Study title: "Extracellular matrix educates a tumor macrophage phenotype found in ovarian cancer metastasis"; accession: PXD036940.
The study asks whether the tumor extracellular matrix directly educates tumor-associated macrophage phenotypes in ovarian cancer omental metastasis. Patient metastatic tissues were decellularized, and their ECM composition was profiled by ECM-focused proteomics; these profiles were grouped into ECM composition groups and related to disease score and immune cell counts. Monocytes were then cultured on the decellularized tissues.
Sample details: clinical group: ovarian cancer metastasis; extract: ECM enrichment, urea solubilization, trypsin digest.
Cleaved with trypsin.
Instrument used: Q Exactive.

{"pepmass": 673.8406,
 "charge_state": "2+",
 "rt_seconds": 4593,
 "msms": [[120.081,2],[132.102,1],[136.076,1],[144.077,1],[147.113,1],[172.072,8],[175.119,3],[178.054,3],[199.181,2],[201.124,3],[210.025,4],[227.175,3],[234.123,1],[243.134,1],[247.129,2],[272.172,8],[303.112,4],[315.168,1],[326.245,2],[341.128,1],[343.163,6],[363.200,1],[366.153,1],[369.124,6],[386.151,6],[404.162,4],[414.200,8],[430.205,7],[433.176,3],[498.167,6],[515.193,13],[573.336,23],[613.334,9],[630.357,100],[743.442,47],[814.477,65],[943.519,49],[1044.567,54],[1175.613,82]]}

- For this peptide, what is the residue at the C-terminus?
  Arginine (R)

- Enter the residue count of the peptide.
  It has 12 residues.

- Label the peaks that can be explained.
  175.119 y1, 573.336 y5, 630.357 y6, 743.442 y7, 814.477 y8, 943.519 y9, 1044.567 y10, 1175.613 y11, 172.072 b1, 303.112 b2, 404.162 b3, 613.334 y6-17, 386.151 b3-18, 515.193 b4-18, 144.077 a1, 343.163 internal GPST, 433.176 internal MTEA

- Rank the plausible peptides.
  [+43.0058]-QMTEAIGPSTIR
ID confidence: 90%
Runners-up: none found

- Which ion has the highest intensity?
  What appears at m/z 630.357 is y6, namely the last 6 residues (GPSTIR), charge 1+.

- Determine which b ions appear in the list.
  b1, b2 and b3.

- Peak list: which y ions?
  y1, y5, y6, y7, y8, y9, y10 and y11.